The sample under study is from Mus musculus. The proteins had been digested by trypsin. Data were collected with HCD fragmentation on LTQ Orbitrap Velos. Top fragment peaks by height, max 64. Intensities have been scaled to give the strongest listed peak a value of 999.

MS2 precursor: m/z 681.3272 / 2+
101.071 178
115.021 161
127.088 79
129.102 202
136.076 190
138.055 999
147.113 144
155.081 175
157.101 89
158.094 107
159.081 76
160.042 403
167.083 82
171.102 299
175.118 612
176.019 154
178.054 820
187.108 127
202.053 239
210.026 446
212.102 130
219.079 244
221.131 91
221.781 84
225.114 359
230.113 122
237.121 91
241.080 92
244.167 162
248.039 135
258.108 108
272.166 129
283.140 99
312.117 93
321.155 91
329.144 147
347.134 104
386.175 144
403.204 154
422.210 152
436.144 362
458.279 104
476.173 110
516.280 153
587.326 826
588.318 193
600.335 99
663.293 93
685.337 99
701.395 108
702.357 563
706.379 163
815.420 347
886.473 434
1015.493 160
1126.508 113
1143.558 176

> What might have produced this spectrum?
1. AM[Oxidation]QEAIDAINNR	99%

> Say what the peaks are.
101.071	immonium Q
155.081	b_2-CH4SO
158.094	y_1-NH3
175.118	y_1
219.079	b_2
283.140	b_3-CH4SO
329.144	QEA internal
347.134	b_3
386.175	y_3-NH3
403.204	y_3
476.173	b_4
516.280	y_4
587.326	y_5
685.337	y_6-NH3
702.357	y_6
886.473	y_8
1143.558	y_10

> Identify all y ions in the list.
y1, y3, y4, y5, y6, y8 and y10.

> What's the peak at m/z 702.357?
That's y_6 at m/z 702.357, in other words the last 6 residues (DAINNR), charge 1+.

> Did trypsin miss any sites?
None present.